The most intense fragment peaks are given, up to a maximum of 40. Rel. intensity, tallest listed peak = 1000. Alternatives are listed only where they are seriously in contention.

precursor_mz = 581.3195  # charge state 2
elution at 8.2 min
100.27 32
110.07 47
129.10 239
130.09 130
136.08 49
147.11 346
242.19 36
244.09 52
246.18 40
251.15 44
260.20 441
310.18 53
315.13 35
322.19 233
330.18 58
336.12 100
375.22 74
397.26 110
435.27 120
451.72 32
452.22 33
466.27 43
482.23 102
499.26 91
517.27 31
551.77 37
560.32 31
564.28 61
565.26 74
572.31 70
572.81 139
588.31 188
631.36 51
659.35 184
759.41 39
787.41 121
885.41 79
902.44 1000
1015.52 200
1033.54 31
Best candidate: RVSSSAAQDLK
Certainty: 99%
PTMs: none
Cleavages seen: 6 of 10
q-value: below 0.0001
Source protein: Uncharacterized protein (MMP0668, Q6LZG1)
Residues: 101-111
Taxon: Methanococcus maripaludis
Measured neutral mass: 1160.624 Da
Stretches of unproven order: R1-S5
Assignments:
- y1, 147.11
- y2, 260.20
- y3, 375.22
- b5, 517.27
- b6, 588.31
- b7, 659.35
- b7^2+, 330.18
- b8, 787.41
- b9, 902.44
- b9^2+, 451.72
- b10, 1015.52
- y1-18, 129.10
- y1-17, 130.09
- y2-18, 242.19
- b9-17, 885.41
- a6, 560.32
- a7, 631.36
- a8, 759.41
- precursor-18^2+, 572.31
- precursor-17^2+, 572.81
- internal-QD, 244.09
- internal-AQD, 315.13
- b9^2+ M+1, 452.22

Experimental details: Organisms in this study: Nitratidesulfovibrio vulgaris str. Hildenborough and Methanococcus maripaludis S2. Experimental condition: treatment: monoculture; material: whole cells; medium: CCMA medium, anaerobic, 37 °C; time: stationary phase. The protease used was trypsin. How were the spectra acquired? On Orbitrap Exploris 480, using HCD.